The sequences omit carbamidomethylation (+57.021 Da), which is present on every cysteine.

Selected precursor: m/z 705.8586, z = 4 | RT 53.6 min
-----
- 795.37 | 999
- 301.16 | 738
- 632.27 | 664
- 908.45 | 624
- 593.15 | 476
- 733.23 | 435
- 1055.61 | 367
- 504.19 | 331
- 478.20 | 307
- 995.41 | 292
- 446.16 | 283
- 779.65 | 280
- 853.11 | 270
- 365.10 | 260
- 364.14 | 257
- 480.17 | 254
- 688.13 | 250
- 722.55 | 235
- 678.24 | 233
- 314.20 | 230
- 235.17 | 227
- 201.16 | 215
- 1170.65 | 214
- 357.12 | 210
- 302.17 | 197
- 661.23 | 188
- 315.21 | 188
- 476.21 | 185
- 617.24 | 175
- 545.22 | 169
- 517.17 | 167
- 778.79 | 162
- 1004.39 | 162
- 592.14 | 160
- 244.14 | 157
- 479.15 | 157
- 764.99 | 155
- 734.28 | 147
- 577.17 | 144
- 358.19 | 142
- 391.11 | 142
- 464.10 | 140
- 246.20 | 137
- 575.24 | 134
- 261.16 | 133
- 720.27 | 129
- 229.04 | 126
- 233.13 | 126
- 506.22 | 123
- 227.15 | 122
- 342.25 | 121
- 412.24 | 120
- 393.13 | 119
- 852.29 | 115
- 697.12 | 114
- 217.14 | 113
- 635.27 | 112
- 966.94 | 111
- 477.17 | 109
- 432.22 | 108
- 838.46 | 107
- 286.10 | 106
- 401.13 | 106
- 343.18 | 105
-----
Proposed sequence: MNSLSLPHRYPFLFIDGVTDSEPGK
Conf.: confident, 99%
Mods: none
Formula: C128H194N32O38S
Calculated mass: 2819.3953 Da
Mass error: +3.6 ppm
Matched intensity: 25%
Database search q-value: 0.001
Protein match: Uncharacterized protein YcsD (ycsD, P42961)
Precursor neutral mass: 2819.405 Da
Fragment annotation: b2-17 (229.04) | b2 (246.20) | y3 (301.16) | y4-18 (412.24) | b4 (446.16) | y5 (517.17) | y6 (632.27) | b12^2 (722.55) | y7 (733.23) | y7 13C (734.28) | b13^2 (778.79) | b16^2 (966.94) | y10 (1004.39)

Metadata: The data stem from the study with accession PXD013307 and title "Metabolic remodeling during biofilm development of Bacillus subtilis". The sample material stems from Bacillus subtilis subsp. subtilis NCIB 3610 = ATCC 6051 = DSM 10. Experimental condition: strain: NCIB 3610; material: pellicle biofilm cells; time: 32 h. Protein digestion was performed with trypsin. Fragmentation: HCD. MS2 resolution: low (0.5 m/z tolerance).